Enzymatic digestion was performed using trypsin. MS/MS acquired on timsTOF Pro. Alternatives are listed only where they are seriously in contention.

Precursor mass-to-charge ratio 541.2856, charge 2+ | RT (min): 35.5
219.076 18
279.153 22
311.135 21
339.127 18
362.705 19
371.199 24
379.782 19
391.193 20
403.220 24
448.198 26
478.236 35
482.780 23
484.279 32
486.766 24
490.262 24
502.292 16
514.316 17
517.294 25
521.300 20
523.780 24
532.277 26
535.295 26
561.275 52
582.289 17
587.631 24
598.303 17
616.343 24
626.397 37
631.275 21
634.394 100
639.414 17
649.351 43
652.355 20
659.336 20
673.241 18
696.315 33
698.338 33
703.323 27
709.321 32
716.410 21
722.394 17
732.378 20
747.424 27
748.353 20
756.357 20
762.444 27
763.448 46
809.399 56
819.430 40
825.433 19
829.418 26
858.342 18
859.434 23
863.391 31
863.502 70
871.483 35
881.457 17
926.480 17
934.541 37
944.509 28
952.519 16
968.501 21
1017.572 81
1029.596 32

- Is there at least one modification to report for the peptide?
  Yes. What should be reported: oxidation on M1.

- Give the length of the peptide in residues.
  The peptide has 9 residues.

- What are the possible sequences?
  M[+15.9949]ATQLFLNK, 0.99

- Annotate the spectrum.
  - y4, 521.30
- y5, 634.39
- y6, 762.44
- y7, 863.50
- y8, 934.54
- b2, 219.08
- b5, 561.28
- prec-H2O^2, 532.28

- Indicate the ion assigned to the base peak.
  m/z 634.394: y5, the last 5 residues (LFLNK), charge 1+.

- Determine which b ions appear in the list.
  b2 and b5.

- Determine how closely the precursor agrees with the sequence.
  m/z (calc) = 541.2892; error = -6.6 ppm.